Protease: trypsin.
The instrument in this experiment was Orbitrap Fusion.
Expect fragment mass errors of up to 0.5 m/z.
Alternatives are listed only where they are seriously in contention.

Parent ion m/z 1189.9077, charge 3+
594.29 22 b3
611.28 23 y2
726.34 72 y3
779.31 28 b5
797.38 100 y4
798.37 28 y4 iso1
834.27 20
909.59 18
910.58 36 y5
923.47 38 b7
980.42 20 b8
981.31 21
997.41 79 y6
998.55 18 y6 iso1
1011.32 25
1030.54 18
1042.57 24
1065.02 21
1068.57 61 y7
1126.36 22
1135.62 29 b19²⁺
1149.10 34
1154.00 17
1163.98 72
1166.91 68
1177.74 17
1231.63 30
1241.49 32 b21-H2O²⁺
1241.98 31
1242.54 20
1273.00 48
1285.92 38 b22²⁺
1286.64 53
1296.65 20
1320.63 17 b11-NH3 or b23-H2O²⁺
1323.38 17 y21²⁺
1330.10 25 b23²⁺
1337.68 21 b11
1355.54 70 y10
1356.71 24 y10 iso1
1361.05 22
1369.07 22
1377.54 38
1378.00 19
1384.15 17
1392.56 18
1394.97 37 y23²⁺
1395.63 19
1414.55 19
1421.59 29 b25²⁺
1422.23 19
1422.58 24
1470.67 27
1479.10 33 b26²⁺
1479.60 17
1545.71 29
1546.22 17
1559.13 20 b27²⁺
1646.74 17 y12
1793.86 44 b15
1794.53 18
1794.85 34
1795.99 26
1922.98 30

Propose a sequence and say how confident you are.
(tmtpro)-AAFGQGSGPIM(ox)LDEVQC(cam)MGTEASLADC(cam)K(tmtpro) [high]; alternatively (tmtpro)-AAFGQGSGPIMLDEVQC(cam)M(ox)GTEASLADC(cam)K(tmtpro) [very low]
These differ only in where the modification sits.

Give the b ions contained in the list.
b3, b5, b7, b8, b11, b15, b19, b22, b23, b25, b26 and b27.

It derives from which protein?
Galectin-3-binding protein (LGALS3BP, A0A5F8ARF6), residues 104 to 131 (not unique: other genes encoding it, 1).